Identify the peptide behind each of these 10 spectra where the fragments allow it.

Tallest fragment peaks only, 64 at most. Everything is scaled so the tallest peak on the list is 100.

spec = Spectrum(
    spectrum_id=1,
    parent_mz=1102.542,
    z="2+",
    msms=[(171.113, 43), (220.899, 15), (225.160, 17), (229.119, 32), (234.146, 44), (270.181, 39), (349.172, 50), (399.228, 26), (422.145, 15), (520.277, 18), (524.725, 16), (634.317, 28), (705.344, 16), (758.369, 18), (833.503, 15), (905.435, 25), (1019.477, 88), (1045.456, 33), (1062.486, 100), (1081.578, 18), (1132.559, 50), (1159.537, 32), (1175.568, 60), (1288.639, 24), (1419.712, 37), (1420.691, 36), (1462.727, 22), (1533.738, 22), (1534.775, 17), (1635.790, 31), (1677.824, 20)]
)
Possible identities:
1. GLVEQTNSSLLNENANK(+43.01)DSK, 90%
What each peak is: 234.146 (y2) | 349.172 (y3) | 520.277 (y4) | 634.317 (y5) | 705.344 (y6) | 1062.486 (y9) | 1175.568 (y10) | 1288.639 (y11) | 1462.727 (y13) | 1677.824 (y15) | 171.113 (b2) | 270.181 (b3) | 399.228 (b4) | 1045.456 (y9-NH3) | 229.119 (internal VE)

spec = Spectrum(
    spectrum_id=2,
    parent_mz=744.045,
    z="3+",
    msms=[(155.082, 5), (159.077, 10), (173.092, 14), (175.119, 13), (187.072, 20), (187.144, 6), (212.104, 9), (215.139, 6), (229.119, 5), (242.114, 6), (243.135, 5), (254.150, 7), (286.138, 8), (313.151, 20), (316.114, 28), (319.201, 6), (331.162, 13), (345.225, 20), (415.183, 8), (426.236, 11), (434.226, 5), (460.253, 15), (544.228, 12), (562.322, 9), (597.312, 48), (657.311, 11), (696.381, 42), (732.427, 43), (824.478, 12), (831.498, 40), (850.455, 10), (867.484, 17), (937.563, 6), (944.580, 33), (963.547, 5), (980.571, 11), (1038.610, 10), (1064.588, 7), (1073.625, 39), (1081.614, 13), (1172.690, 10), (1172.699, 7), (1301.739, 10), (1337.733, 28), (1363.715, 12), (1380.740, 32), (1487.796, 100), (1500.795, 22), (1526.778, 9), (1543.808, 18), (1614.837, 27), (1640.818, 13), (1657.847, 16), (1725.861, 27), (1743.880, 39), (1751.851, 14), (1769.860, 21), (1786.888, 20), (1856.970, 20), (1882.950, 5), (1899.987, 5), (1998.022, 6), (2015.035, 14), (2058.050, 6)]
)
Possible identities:
1. ATGTIENYGNQTLK(+43.01)VHDAVR, 90%
What each peak is: 175.119 (y1) | 345.225 (y3) | 460.253 (y4) | 597.312 (y5) | 696.381 (y6) | 867.484 (y7) | 980.571 (y8) | 1081.614 (y9) | 1380.740 (y12) | 1543.808 (y13) | 1657.847 (y14) | 1786.888 (y15) | 1899.987 (y16) | 2058.050 (y18) | 173.092 (b2) | 331.162 (b4) | 850.455 (y7-NH3) | 963.547 (y8-NH3) | 1064.588 (y9-NH3) | 1363.715 (y12-NH3) | 1526.778 (y13-NH3) | 1640.818 (y14-NH3) | 1769.860 (y15-NH3) | 1882.950 (y16-NH3) | 155.082 (b2-H2O) | 212.104 (b3-H2O) | 313.151 (b4-H2O) | 426.236 (b5-H2O)

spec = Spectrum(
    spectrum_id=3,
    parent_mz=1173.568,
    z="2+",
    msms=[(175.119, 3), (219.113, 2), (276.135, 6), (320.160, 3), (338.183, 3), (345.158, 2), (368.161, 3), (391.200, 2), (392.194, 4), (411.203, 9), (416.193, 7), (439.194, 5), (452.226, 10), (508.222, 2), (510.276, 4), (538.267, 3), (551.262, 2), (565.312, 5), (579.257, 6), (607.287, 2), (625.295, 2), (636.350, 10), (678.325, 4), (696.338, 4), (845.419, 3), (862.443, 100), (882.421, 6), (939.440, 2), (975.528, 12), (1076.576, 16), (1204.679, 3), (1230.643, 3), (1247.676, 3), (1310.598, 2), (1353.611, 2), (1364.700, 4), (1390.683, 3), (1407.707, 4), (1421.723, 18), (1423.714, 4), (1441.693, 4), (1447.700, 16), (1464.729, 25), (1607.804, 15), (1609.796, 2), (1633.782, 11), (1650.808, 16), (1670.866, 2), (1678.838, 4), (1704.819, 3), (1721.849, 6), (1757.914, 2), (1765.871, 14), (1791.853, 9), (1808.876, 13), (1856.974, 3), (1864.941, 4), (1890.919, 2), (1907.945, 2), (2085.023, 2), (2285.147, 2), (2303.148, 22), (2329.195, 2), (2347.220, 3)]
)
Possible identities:
1. AFGYVSAWGC(+57.02)K(+43.01)TIPEAINYR, 90%
What each peak is: 175.119 (y1) | 338.183 (y2) | 452.226 (y3) | 565.312 (y4) | 636.350 (y5) | 862.443 (y7) | 975.528 (y8) | 1076.576 (y9) | 1247.676 (y10) | 1407.707 (y11) | 1464.729 (y12) | 1650.808 (y13) | 1721.849 (y14) | 1808.876 (y15) | 1907.945 (y16) | 219.113 (b2) | 276.135 (b3) | 439.194 (b4) | 538.267 (b5) | 625.295 (b6) | 696.338 (b7) | 882.421 (b8) | 939.440 (b9) | 845.419 (y7-NH3) | 1230.643 (y10-NH3) | 1390.683 (y11-NH3) | 1447.700 (y12-NH3) | 1633.782 (y13-NH3) | 1704.819 (y14-NH3) | 1791.853 (y15-NH3) | 1890.919 (y16-NH3) | 607.287 (b6-H2O) | 678.325 (b7-H2O) | 1353.611 (b12-H2O) | 411.203 (a4) | 510.276 (a5) | 320.160 (internal GYV) | 345.158 (internal SAW) | 368.161 (internal FGY) | 391.200 (internal INY)

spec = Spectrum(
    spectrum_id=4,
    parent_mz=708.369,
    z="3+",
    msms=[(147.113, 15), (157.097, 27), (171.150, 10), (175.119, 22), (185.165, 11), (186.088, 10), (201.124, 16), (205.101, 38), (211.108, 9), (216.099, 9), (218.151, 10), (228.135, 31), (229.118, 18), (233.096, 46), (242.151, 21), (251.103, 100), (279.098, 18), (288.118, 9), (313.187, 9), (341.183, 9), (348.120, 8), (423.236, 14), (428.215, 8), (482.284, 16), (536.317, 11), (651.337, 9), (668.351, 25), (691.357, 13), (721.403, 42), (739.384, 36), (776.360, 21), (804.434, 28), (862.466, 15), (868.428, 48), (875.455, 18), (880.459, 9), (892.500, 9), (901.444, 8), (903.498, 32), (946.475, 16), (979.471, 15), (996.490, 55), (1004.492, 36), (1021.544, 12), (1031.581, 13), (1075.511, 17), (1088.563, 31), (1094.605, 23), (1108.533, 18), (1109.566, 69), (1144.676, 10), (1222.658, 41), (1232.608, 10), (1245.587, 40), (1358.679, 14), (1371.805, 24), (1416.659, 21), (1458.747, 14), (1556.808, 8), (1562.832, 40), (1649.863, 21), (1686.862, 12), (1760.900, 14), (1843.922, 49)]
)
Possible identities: not identified

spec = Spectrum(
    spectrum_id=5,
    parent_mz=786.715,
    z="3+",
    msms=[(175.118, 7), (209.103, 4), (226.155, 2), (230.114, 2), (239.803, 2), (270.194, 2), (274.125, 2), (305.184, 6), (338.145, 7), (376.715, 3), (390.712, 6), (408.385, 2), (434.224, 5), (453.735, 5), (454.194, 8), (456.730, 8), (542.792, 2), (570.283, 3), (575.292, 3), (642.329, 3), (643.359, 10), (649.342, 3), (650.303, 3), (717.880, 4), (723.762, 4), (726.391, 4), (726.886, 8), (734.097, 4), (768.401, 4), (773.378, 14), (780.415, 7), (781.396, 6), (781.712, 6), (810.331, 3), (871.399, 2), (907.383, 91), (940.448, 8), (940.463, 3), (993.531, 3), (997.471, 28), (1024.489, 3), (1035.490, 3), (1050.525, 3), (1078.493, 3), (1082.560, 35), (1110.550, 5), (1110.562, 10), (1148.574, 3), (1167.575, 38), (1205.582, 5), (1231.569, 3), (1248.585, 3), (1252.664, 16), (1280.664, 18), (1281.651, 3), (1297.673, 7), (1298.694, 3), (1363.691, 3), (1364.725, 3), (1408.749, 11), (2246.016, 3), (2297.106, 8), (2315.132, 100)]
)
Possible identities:
1. IRFPEHC(+57.02)GIGIK(+43.01)PC(+57.02)SEEGTK, 90%
What each peak is: 305.184 (y3) | 434.224 (y4) | 650.303 (y6) | 810.331 (y7) | 907.383 (y8) | 454.194 (y8^2+) | 1078.493 (y9) | 1248.585 (y11) | 270.194 (b2) | 643.359 (b5) | 780.415 (b6) | 390.712 (b6^2+) | 940.448 (b7) | 997.471 (b8) | 1110.550 (b9) | 1167.575 (b10) | 1280.664 (b11) | 726.391 (b12^2+) | 209.103 (y4-NH3^2+) | 1231.569 (y11-NH3) | 575.292 (b10-H2O^2+) | 717.880 (b12-NH3^2+) | 1082.560 (a9) | 1252.664 (a11)

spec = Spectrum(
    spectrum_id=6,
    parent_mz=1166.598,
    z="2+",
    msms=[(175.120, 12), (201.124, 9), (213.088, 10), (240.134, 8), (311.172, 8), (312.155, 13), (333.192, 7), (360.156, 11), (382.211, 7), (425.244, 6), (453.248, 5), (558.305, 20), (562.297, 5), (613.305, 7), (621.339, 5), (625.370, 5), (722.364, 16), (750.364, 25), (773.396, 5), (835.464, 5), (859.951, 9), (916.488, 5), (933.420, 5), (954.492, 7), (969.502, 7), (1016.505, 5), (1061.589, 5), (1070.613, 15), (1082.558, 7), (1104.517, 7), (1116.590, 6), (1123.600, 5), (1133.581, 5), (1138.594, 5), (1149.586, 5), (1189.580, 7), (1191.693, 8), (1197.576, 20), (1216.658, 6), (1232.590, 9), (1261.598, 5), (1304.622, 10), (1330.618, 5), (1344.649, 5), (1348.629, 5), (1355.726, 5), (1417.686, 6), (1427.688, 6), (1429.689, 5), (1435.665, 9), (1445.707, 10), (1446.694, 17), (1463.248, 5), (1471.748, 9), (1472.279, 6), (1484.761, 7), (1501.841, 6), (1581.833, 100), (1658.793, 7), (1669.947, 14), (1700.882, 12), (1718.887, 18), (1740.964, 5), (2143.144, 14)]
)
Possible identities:
1. GMPVDIHPEEGVPAVELILC(+57.02)R at M+1, 90%
What each peak is: 175.120 (y1) | 1070.613 (y9) | 1355.726 (y12) | 1484.761 (y13) | 1581.833 (y14) | 1718.887 (y15) | 859.951 (y15^2+) | 916.488 (y16^2+) | 2143.144 (y19) | 613.305 (b6) | 750.364 (b7) | 1261.598 (b12) | 1429.689 (b14) | 1700.882 (y15-H2O) | 722.364 (a7) | 312.155 (internal PVD) | 425.244 (internal PVDI) | 562.297 (internal PVDIH)

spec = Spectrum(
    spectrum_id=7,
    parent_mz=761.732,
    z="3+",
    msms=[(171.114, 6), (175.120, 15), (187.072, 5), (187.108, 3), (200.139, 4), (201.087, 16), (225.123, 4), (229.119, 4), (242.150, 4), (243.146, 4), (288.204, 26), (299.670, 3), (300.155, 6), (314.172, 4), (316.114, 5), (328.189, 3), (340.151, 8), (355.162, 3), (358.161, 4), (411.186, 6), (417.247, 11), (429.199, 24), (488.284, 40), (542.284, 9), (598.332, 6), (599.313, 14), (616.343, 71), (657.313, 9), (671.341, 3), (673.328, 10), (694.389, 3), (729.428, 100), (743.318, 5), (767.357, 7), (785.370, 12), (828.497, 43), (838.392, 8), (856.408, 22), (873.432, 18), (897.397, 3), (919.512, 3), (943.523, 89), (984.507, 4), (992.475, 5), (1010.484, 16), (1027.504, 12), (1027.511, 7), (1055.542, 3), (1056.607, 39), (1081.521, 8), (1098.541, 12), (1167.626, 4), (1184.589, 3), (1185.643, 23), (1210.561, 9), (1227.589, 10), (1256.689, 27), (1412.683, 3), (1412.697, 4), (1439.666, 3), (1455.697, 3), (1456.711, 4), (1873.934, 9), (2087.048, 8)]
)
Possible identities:
1. LGEELDQAK(+43.01)AELDVLQAEIR, 90%
What each peak is: 175.120 (y1) | 288.204 (y2) | 417.247 (y3) | 488.284 (y4) | 616.343 (y5) | 729.428 (y6) | 828.497 (y7) | 943.523 (y8) | 1056.607 (y9) | 1185.643 (y10) | 1256.689 (y11) | 171.114 (b2) | 300.155 (b3) | 429.199 (b4) | 542.284 (b5) | 657.313 (b6) | 785.370 (b7) | 856.408 (b8) | 1027.504 (b9) | 1098.541 (b10) | 1227.589 (b11) | 1455.697 (b13) | 598.332 (y5-H2O) | 599.313 (y5-NH3) | 299.670 (y5-H2O^2+) | 411.186 (b4-H2O) | 767.357 (b7-H2O) | 838.392 (b8-H2O) | 1010.484 (b9-NH3) | 1081.521 (b10-NH3) | 1210.561 (b11-NH3) | 187.072 (internal GE) | 201.087 (internal AE) | 229.119 (internal LD) | 242.150 (internal LQ) | 243.146 (internal AK(+43.01)) | 314.172 (internal AEL) | 316.114 (internal GEE) | 328.189 (internal LDV) | 340.151 (internal ELD-H2O) | 358.161 (internal ELD) | 1456.711 (b13 13C)

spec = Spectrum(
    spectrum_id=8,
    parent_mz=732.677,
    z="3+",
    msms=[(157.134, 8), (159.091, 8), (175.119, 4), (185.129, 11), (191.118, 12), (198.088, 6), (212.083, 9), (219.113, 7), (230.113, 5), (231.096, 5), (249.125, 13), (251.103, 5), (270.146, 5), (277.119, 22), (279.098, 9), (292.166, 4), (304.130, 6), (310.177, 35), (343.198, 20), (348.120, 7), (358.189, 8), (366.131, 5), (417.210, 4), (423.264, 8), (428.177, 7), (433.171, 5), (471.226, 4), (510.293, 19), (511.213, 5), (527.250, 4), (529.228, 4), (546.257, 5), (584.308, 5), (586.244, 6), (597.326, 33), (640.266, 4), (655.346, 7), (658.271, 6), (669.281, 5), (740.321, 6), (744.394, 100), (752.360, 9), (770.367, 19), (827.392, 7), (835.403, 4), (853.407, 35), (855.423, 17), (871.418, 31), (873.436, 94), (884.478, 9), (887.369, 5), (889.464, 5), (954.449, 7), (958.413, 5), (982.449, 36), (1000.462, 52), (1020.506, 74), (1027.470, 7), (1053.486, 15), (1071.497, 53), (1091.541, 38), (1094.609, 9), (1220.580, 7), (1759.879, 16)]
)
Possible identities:
1. LAGM(+57.02)TGTADTEAFEFSSIYK, 45%
2. LAGMTGTAD(+57.02)TEAFEFSSIYK, 20%
The site of the modification is ambiguous.
What each peak is, taking the likeliest candidate: 310.177 (y2) | 423.264 (y3) | 510.293 (y4) | 597.326 (y5) | 744.394 (y6) | 873.436 (y7) | 1020.506 (y8) | 1091.541 (y9) | 1220.580 (y10) | 185.129 (b2) | 292.166 (y2-H2O) | 855.423 (y7-H2O) | 157.134 (a2) | 191.118 (internal AF-CO) | 219.113 (internal AF) | 230.113 (internal GTA) | 231.096 (internal TE) | 249.125 (internal FE-CO) | 277.119 (internal FE)

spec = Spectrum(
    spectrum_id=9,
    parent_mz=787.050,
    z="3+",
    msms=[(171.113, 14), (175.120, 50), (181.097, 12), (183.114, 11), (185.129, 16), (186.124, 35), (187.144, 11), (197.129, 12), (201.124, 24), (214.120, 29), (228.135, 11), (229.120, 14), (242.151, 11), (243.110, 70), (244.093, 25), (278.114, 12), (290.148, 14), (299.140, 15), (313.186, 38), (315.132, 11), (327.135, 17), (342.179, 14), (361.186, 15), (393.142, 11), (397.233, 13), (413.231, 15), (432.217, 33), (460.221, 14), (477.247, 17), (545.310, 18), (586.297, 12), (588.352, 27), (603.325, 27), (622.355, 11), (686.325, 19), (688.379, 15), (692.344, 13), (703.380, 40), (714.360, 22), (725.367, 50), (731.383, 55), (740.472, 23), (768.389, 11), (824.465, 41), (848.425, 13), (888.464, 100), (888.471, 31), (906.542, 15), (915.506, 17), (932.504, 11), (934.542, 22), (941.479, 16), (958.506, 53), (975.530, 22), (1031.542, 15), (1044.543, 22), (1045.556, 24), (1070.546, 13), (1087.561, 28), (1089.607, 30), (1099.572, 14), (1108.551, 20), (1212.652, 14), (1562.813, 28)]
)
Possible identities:
1. GGQVYYLYNDVENIQK(+43.01)AADR, 90%
What each peak is: 175.120 (y1) | 290.148 (y2) | 361.186 (y3) | 181.097 (y3^2+) | 432.217 (y4) | 603.325 (y5) | 731.383 (y6) | 958.506 (y8) | 1087.561 (y9) | 243.110 (b3) | 342.179 (b4) | 586.297 (y5-NH3) | 714.360 (y6-NH3) | 941.479 (y8-NH3) | 393.142 (internal YND)

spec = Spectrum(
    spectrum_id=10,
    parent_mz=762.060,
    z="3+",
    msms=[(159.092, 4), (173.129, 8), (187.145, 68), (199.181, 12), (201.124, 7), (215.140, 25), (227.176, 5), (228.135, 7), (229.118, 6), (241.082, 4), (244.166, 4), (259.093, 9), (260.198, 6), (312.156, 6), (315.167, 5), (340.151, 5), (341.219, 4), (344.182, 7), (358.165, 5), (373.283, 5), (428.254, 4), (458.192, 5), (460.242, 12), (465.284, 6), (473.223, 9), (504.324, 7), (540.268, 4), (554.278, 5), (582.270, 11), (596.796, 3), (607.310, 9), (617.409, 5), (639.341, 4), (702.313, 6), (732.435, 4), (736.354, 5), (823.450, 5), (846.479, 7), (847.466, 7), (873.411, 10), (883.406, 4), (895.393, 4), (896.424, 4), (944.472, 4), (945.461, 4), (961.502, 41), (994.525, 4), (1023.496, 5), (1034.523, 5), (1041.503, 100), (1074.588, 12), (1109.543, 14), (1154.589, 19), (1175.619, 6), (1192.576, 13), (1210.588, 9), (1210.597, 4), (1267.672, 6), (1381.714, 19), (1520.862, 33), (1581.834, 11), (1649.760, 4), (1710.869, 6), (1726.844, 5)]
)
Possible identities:
1. TLEEVESINLLPAHEFPTDK at M+2, 99%
What each peak is: 460.242 (y4) | 607.310 (y5) | 736.354 (y6) | 873.411 (y7) | 1041.503 (y9) | 1154.589 (y10) | 1267.672 (y11) | 1381.714 (y12) | 1581.834 (y14) | 1710.869 (y15) | 1034.523 (y18^2+) | 215.140 (b2) | 344.182 (b3) | 473.223 (b4) | 1023.496 (y9-H2O) | 554.278 (b5-H2O) | 187.145 (a2) | 173.129 (internal SI-CO) | 199.181 (internal LL-CO) | 201.124 (internal SI) | 227.176 (internal LL) | 228.135 (internal IN) | 229.118 (internal EV) | 241.082 (internal EE-H2O) | 259.093 (internal EE) | 315.167 (internal SIN) | 340.151 (internal EEV-H2O) | 341.219 (internal INL) | 358.165 (internal EEV) | 428.254 (internal SINL) | 582.270 (internal PAHEF)

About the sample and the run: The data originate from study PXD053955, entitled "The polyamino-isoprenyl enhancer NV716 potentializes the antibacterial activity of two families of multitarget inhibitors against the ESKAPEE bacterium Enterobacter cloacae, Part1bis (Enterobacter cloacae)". The analysed material came from Enterobacter cloacae. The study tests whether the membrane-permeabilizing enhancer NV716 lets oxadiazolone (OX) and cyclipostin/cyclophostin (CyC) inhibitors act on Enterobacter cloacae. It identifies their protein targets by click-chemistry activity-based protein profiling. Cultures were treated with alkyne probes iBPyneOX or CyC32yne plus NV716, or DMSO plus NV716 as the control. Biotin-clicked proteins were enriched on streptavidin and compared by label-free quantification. Digestion enzyme: trypsin. Tandem mass spectra were obtained on Q Exactive Plus. Charge deconvolution was applied to those fragments whose charge was readable.